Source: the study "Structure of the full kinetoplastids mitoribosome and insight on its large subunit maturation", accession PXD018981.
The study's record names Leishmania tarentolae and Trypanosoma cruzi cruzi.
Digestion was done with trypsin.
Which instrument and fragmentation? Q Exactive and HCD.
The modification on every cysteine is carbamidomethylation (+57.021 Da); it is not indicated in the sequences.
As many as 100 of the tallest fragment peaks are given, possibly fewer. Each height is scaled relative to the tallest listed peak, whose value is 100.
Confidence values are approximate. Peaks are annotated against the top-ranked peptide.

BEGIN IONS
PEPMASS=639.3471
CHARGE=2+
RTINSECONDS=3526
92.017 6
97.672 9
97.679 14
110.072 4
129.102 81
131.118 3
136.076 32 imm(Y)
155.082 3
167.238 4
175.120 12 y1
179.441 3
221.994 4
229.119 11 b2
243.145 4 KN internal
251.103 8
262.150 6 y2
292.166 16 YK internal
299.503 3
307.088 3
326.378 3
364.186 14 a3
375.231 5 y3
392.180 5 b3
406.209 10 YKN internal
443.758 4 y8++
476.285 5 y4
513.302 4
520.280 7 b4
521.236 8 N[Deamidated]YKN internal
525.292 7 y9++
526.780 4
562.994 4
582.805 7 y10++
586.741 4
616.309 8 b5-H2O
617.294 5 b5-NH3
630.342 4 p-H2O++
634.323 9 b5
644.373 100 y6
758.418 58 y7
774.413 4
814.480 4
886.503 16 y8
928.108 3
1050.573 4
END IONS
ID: LN[Deamidated]YKNPATISR, 0.99
Precursor error: +1.6 ppm | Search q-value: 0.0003 | Observed mass: 1276.680 Da | Residues whose order the peaks leave open: P6-A7